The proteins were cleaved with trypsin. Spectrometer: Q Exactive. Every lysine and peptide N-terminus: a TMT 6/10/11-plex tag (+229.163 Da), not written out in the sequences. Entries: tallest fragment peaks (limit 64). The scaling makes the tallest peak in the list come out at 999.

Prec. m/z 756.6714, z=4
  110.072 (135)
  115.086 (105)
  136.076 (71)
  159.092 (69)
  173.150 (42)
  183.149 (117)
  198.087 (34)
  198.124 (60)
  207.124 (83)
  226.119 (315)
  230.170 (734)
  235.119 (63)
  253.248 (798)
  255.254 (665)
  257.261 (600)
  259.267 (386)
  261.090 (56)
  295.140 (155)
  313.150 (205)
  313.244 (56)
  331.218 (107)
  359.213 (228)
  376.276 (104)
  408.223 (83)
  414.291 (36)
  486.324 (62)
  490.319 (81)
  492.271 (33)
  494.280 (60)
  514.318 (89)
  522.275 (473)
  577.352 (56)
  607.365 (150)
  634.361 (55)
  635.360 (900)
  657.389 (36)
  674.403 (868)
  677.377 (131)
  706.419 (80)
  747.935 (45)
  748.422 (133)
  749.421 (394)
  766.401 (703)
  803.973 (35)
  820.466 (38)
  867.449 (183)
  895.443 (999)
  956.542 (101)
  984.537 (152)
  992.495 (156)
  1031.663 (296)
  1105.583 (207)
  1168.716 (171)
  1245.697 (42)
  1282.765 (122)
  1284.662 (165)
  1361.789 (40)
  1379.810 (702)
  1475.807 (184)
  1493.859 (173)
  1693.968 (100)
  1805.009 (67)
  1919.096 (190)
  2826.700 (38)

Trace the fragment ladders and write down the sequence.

The precursor has m/z 756.6714 and charge 4+, which gives a neutral mass of 3022.656 Da.

In the y series, reading runs from the C-terminus and begins at water plus a proton (19.018):
y1 376.276: +357.258 = K(+229.16)
y2 490.319: +114.043 = N
y3 577.352: +87.033 = S
y4 674.403: +97.051 = P
y5 1031.663: +357.260 = K(+229.16)
y6 1168.716: +137.053 = H
y7 1282.765: +114.049 = N
y8 1379.810: +97.045 = P
y9 1493.859: +114.049 = N
y11 1693.968: +200.109 = a gap consistent with L/I + S, or T + V
y13 1919.096: +225.128 = a gap consistent with P + Q
Step from the last y ion to MH+: 1104.57 = a gap (residues unknown)

We read the b series from the N-terminus, starting from a proton (1.007):
b1 359.213: +358.206 = E with the terminal +229.16
b2 522.275: +163.062 = Y
b3 635.360: +113.085 = L/I
b4 766.401: +131.041 = M
b5 895.443: +129.042 = E
b6 992.495: +97.052 = P
b7 1105.583: +113.088 = L/I

Combined: EYLMEPL(225.128 Da)(200.109 Da)NPNHKPSNK. These steps give only the mass of each gap. Leu and Ile weigh the same, so both are written L.

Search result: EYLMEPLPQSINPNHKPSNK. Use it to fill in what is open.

PQ accounts for the 225.128 gap (calc. 225.111).
SI accounts for the 200.109 gap (calc. 200.116).
Whole peptide: calculated 3022.652 Da, measured 3022.656.

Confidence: firm
Peak identities:
- 110.072: H immonium
- 136.076: Y immonium
- 198.124: int. PQ-CO
- 226.119: int. PQ
- 230.170: whole tag
- 261.090: int. ME
- 295.140: int. PQS-H2O
- 313.150: int. PQS
- 331.218: a1
- 359.213: b1
- 376.276: y1
- 490.319: y2
- 494.280: a2
- 522.275: b2
- 577.352: y3
- 607.365: a3
- 635.360: b3
- 674.403: y4
- 706.419: int. PNHK
- 766.401: b4
- 803.973: y10++
- 867.449: a5
- 895.443: b5
- 992.495: b6
- 1031.663: y5
- 1105.583: b7
- 1168.716: y6
- 1282.765: y7
- 1379.810: y8
- 1493.859: y9
- 1693.968: y11
- 1805.009: y12-NH3
- 1919.096: y13